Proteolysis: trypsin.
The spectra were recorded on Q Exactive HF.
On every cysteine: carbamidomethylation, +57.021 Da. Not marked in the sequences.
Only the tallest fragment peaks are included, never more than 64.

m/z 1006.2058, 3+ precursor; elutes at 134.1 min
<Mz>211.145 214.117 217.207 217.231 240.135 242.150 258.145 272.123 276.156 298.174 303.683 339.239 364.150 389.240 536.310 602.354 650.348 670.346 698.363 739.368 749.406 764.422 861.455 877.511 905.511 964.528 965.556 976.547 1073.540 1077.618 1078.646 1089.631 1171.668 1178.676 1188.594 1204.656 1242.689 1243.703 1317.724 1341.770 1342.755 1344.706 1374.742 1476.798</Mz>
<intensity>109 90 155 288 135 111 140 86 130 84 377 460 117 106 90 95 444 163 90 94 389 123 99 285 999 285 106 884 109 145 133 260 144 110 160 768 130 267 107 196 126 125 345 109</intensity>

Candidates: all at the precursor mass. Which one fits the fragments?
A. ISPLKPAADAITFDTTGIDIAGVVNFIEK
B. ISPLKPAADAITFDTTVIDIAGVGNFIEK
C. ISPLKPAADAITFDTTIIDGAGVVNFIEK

Option A.

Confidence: 0.90
Fragment matches:
PL internal: 211.15
VN internal: 214.12
PAA internal: 240.14
IAG internal: 242.15
y2-H2O: 258.15
y2: 276.16
b3: 298.17
PLK internal: 339.24
TFD internal: 364.15
y3: 389.24
y4: 536.31
y5: 650.35
y6: 749.41
y8: 905.51
b10: 964.53
y9: 976.55
b11: 1077.62
y10: 1089.63
b12: 1178.68
y11: 1204.66
y12: 1317.72
y13: 1374.74